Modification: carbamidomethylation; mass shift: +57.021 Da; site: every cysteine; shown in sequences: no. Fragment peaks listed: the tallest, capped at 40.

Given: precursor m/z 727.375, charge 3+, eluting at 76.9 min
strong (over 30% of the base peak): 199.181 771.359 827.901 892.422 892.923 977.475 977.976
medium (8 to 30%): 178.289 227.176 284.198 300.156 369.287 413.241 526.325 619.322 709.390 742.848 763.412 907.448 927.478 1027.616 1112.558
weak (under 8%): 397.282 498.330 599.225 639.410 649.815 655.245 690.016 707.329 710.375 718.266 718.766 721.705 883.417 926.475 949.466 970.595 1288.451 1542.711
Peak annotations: 977.976 = y17(2+) 13C, 977.475 = y17(2+), 771.359 = y13(2+), 892.923 = y15(2+) 13C, 199.181 = a2, 827.901 = y14(2+), 892.422 = y15(2+), 227.176 = b2, 619.322 = y5, 284.198 = b3, 907.448 = y7, 369.287 = a4, 526.325 = b5, 742.848 = y12(2+), 413.241 = internal-LGLE, 300.156 = internal-GLE, 639.410 = b6, 397.282 = b4, 883.417 = y15-18(2+), 721.705 = precursor-17(3+), 707.329 = y11(2+), 649.815 = y10(2+), 498.330 = a5
Peptide matches: {"LLGLEIGADDYICKPYSPR": 0.99}
Mods: only the fixed ones
Matched intensity: 80%
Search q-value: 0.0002
Protein: Transcriptional regulatory protein BaeR (baeR, P69228)

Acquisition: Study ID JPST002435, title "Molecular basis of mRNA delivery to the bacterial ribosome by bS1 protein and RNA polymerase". Sample source (organism): Escherichia coli. Sample conditions: fraction: peptide SEC fraction 9. Protease for the digest: trypsin. Instrument: Orbitrap Fusion Lumos (fragmentation by HCD).